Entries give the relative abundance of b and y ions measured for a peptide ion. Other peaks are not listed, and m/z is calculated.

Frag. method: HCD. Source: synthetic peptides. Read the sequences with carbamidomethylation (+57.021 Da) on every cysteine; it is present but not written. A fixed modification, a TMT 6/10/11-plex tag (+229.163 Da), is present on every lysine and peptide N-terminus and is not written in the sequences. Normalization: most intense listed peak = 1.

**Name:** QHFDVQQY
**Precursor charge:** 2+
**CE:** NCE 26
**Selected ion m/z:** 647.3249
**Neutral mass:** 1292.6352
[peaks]
182.081 : 0.130 <y1>
310.140 : 0.160 <y2>
358.229 : 0.110 <b1>
379.195 : 0.740 <b4 2+>
428.729 : 0.470 <b5 2+>
438.198 : 0.030 <y3>
492.759 : 1.000 <b6 2+>
495.288 : 0.250 <b2>
556.788 : 0.800 <b7 2+>
642.356 : 0.210 <b3>
757.383 : 0.700 <b4>
856.451 : 0.820 <b5>
984.510 : 0.950 <b6>
1112.569 : 0.040 <b7>
//

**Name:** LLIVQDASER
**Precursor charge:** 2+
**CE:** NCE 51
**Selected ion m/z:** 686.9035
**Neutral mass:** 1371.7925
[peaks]
175.119 : 0.770 <y1>
304.162 : 0.090 <y2>
343.254 : 1.000 <b1>
391.194 : 0.060 <y3>
456.338 : 0.930 <b2>
462.231 : 0.420 <y4>
569.422 : 0.480 <b3>
577.258 : 0.030 <y5>
668.491 : 0.090 <b4>
705.316 : 0.020 <y6>
804.385 : 0.030 <y7>
911.576 : 0.030 <b6>
917.469 : 0.020 <y8>
//

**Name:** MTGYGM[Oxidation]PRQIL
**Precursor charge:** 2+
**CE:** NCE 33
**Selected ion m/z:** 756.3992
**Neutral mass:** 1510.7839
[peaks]
361.211 : 1.000 <b1>
462.258 : 0.333 <b2>
570.281 : 0.333 <b8 2+>
626.398 : 0.667 <y5>
682.343 : 0.333 <b4>
690.852 : 0.333 <b10 2+>
739.365 : 0.333 <b5>
886.400 : 0.667 <b6>
//

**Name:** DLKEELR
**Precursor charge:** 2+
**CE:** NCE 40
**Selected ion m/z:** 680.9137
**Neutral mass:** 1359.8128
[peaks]
175.119 : 1.000 <y1>
288.203 : 0.940 <y2>
345.197 : 0.630 <b1>
417.246 : 0.240 <y3>
458.281 : 0.160 <b2>
472.794 : 0.090 <b4 2+>
508.819 : 0.440 <y6 2+>
537.316 : 0.220 <b5 2+>
546.288 : 0.070 <y4>
593.858 : 0.080 <b6 2+>
815.539 : 0.060 <b3>
903.546 : 0.030 <y5>
944.582 : 0.090 <b4>
1016.630 : 0.190 <y6>
1073.624 : 0.140 <b5>
//

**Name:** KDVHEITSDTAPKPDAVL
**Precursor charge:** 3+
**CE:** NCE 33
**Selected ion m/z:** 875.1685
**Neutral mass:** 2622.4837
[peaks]
132.102 : 0.020 <y1>
231.170 : 0.030 <y2>
351.731 : 0.250 <b2 2+>
401.265 : 0.070 <b3 2+>
469.795 : 0.330 <b4 2+>
484.803 : 0.030 <y7 2+>
514.287 : 0.070 <y5>
520.321 : 0.180 <y8 2+>
534.316 : 1.000 <b5 2+>
587.428 : 0.040 <b1>
590.858 : 0.550 <b6 2+>
641.382 : 0.210 <b7 2+>
684.898 : 0.080 <b8 2+>
702.455 : 0.210 <b2>
742.411 : 0.550 <b9 2+>
778.940 : 0.040 <y13 2+>
792.935 : 0.170 <b10 2+>
801.523 : 0.060 <b3>
828.454 : 0.310 <b11 2+>
843.462 : 0.060 <y14 2+>
871.545 : 0.050 <y6>
876.980 : 0.020 <b12 2+>
938.582 : 0.030 <b4>
961.525 : 0.010 <y16 2+>
968.598 : 0.410 <y7>
1039.635 : 0.090 <y8>
1055.609 : 0.070 <b13 2+>
1067.625 : 0.020 <b5>
1140.683 : 0.080 <y9>
1180.709 : 0.010 <b6>
1255.710 : 0.050 <y10>
1342.742 : 0.060 <y11>
1443.789 : 0.070 <y12>
1483.816 : 0.020 <b9>
1556.873 : 0.020 <y13>
//

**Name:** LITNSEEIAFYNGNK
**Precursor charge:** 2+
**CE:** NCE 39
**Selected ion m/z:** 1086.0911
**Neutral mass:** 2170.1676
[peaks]
343.254 : 1.000 <b1>
376.276 : 0.520 <y1>
456.338 : 0.550 <b2>
490.319 : 0.120 <y2>
547.340 : 0.360 <y3>
557.386 : 0.230 <b3>
661.383 : 0.270 <y4>
671.429 : 0.140 <b4>
758.461 : 0.120 <b5>
824.446 : 0.240 <y5>
887.504 : 0.200 <b6>
971.515 : 0.180 <y6>
1016.546 : 0.390 <b7>
1042.552 : 0.190 <y7>
1129.630 : 0.190 <b8>
1155.636 : 0.090 <y8>
1200.667 : 0.150 <b9>
1347.736 : 0.060 <b10>
//

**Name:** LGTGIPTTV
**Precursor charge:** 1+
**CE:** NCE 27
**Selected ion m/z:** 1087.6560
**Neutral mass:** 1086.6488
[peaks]
343.254 : 0.050 <b1>
400.276 : 0.020 <b2>
417.234 : 0.080 <y4>
501.323 : 0.060 <b3>
558.345 : 0.140 <b4>
671.429 : 1.000 <b5>
745.409 : 0.030 <y8>
768.482 : 0.010 <b6>
869.529 : 0.060 <b7>
970.577 : 0.070 <b8>
//

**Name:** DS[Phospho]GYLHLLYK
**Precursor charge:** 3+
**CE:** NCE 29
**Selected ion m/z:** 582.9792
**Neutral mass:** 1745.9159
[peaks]
345.197 : 0.050 <b1>
376.276 : 0.220 <y1>
451.787 : 0.160 <y5 2+>
491.715 : 1.000 <b6 2+>
508.329 : 0.030 <y6 2+>
512.195 : 0.050 <b2>
539.339 : 0.680 <y2>
548.257 : 0.550 <b7 2+>
604.799 : 0.260 <b8 2+>
618.371 : 0.060 <y8 2+>
652.423 : 0.630 <y3>
686.331 : 0.030 <b9 2+>
701.870 : 0.010 <y9 2+>
732.280 : 0.070 <b4>
765.507 : 0.280 <y4>
845.364 : 0.190 <b5>
902.566 : 0.020 <y5>
982.423 : 0.030 <b6>
//